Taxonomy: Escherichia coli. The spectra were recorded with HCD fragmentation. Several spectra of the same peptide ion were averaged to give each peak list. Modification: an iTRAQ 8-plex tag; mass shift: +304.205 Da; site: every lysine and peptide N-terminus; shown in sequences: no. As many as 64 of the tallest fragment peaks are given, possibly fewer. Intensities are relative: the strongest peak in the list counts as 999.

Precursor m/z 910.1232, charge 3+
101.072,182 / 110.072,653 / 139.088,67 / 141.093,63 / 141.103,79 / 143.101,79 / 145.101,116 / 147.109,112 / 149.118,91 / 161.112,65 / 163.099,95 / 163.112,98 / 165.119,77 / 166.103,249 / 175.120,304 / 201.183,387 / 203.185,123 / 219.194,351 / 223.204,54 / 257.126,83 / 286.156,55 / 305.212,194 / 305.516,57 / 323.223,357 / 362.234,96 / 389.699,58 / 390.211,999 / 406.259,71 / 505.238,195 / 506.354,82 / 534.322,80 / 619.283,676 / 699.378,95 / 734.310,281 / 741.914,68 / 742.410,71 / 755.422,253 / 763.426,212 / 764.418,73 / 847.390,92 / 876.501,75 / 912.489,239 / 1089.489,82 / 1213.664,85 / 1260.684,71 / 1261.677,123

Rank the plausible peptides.
TQTQLQQQHLENQIN(+0.98)NN(+0.98)SQR
Reliability: 85%
Could also be: TQTQLQQQHLENQINN(+0.98)N(+0.98)SQR (10%)
The doubt is over which residue is modified.

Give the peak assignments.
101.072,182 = Q immonium / 110.072,653 = H immonium / 139.088,67 = unassigned / 141.093,63 = unassigned / 141.103,79 = unassigned / 143.101,79 = unassigned / 145.101,116 = unassigned / 147.109,112 = unassigned / 149.118,91 = unassigned / 161.112,65 = unassigned / 163.099,95 = unassigned / 163.112,98 = unassigned / 165.119,77 = unassigned / 166.103,249 = unassigned / 175.120,304 = y1 / 201.183,387 = unassigned / 203.185,123 = unassigned / 219.194,351 = unassigned / 223.204,54 = unassigned / 257.126,83 = internal-QQ / 286.156,55 = y2-NH3 / 305.212,194 = tag ion / 305.516,57 = unassigned / 323.223,357 = unassigned / 362.234,96 = unassigned / 389.699,58 = unassigned / 390.211,999 = y3 / 406.259,71 = b1 / 505.238,195 = y4 / 506.354,82 = unassigned / 534.322,80 = b2 / 619.283,676 = y5 / 699.378,95 = b9²⁺ / 734.310,281 = y6 / 741.914,68 = unassigned / 742.410,71 = unassigned / 755.422,253 = unassigned / 763.426,212 = b4 / 764.418,73 = b4 iso1 / 847.390,92 = y7 / 876.501,75 = b5 / 912.489,239 = unassigned / 1089.489,82 = y9 / 1213.664,85 = unassigned / 1260.684,71 = b8 / 1261.677,123 = unassigned

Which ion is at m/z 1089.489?
That peak, m/z 1089.489, is y9: the last 9 residues (NQINNNSQR), charge 1+.